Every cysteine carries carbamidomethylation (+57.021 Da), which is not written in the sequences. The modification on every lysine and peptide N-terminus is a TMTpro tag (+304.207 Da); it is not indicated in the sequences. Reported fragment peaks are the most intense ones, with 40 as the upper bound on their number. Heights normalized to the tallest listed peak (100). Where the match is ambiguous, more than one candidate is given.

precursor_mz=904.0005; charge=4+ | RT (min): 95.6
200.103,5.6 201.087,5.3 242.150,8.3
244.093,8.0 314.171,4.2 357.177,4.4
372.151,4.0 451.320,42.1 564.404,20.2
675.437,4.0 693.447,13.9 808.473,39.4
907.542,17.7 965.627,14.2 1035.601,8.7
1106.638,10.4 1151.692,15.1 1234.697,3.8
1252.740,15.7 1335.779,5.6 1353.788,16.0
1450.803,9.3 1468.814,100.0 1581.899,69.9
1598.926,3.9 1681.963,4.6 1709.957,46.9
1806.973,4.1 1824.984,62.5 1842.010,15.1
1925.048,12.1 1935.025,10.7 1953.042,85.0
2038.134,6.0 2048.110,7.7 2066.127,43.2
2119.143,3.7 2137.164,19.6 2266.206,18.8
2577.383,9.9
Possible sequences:
#1 KLDGETTDLQDQIAELQAQVDELK | 0.99
Calculated monoisotopic mass: 3611.9716 Da
Precursor error: +0.4 ppm
Matched intensity: 96%
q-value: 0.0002
What each peak is: 200.103 int(QA), 201.087 int(AE), 242.150 int(LQ), 244.093 int(QD), 314.171 int(IAE), 357.177 int(DLQ), 372.151 int(QDQ), 451.320 y1+, 564.404 y2+, 675.437 y3-H2O+, 693.447 y3+, 808.473 y4+, 907.542 y5+, 965.627 b3+, 1035.601 y6+, 1106.638 y7+, 1151.692 b5+, 1234.697 y8+, 1252.740 b6+, 1335.779 b7-H2O+, 1353.788 b7+, 1450.803 b8-H2O+, 1468.814 b8+, 1581.899 b9+, 1681.963 a10+, 1709.957 b10+, 1806.973 b11-H2O+, 1824.984 b11+, 1925.048 a12+, 1935.025 b12-H2O+, 1953.042 b12+, 2038.134 a13+, 2048.110 b13-H2O+, 2066.127 b13+, 2119.143 b14-H2O+, 2137.164 b14+, 2266.206 b15+

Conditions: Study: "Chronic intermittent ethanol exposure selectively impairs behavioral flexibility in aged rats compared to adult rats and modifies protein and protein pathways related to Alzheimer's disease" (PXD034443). Derived from Rattus norvegicus. Recorded for this sample: material: hippocampus; time: young adult (8 weeks old at start); tmt mix: ethanol gavage and water gavage rats; fraction: 22. Peptides were produced with trypsin as the protease. Run on Q Exactive HF.